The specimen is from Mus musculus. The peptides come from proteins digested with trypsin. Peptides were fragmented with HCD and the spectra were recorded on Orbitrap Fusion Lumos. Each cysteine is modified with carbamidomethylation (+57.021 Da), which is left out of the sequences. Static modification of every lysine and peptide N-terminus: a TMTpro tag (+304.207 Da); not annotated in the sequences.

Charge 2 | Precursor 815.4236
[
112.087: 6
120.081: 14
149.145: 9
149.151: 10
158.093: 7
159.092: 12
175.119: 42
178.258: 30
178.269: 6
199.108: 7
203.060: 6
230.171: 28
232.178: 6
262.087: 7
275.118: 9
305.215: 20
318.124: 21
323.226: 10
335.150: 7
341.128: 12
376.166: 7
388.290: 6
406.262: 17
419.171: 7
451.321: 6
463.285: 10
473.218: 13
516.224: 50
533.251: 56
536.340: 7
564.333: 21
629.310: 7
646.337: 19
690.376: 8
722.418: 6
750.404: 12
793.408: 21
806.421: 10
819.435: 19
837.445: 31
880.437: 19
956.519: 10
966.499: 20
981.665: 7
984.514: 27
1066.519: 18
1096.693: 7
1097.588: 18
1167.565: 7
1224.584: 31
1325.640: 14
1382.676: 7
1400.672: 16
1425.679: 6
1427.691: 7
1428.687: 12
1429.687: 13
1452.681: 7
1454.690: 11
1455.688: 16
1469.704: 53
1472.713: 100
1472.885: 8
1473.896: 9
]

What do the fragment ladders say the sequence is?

The 2+ precursor at m/z 815.4236 corresponds to a neutral mass of 1628.833 Da.

y series, reading in from the C-terminus, initial value water plus a proton (19.018):
y1 175.119: +156.101 = R
y2 335.150: +160.031 = C(+57.02)
y4 533.251: +198.101 = a gap, perhaps P + T
y5 646.337: +113.086 = L/I
y6 793.408: +147.071 = F
y7 880.437: +87.029 = S
y8 1066.519: +186.082 = W
y9 1167.565: +101.046 = T
y10 1224.584: +57.019 = G
Subtracting the last y ion from MH+: 405.26 = T with the terminal +304.21

Starting from a proton (1.007), the b series reads from the N-terminus:
b1 406.262: +405.255 = T with the terminal +304.21
b2 463.285: +57.023 = G
b3 564.333: +101.048 = T
b5 837.445: +273.112 = a gap, perhaps C(+57.02) + L/I, or S + W
b6 984.514: +147.069 = F
b7 1097.588: +113.074 = L/I

From these steps alone: TGTWSFL<gap 198.101>CR. L = Leu or Ile.

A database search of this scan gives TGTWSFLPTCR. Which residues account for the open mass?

PT weighs 198.100, for the gap of 198.101.
Calculated mass 1628.831 Da; observed 1628.833 Da.

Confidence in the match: very high, 99%
Assignments: 112.09 -> R-NH3 immonium, 120.08 -> F immonium, 158.09 -> y1-NH3, 159.09 -> W immonium, 175.12 -> y1, 199.11 -> internal PT, 262.09 -> internal TC, 305.22 -> tag ion, 318.12 -> y2-NH3, 335.15 -> y2, 406.26 -> b1, 419.17 -> y3-NH3, 463.29 -> b2, 516.22 -> y4-NH3, 533.25 -> y4, 536.34 -> a3, 564.33 -> b3, 629.31 -> y5-NH3, 646.34 -> y5, 793.41 -> y6, 806.42 -> precursor-H2O²⁺, 819.44 -> b5-H2O, 837.45 -> b5, 880.44 -> y7, 956.52 -> a6, 966.50 -> b6-H2O, 984.51 -> b6, 1066.52 -> y8, 1097.59 -> b7, 1167.57 -> y9, 1224.58 -> y10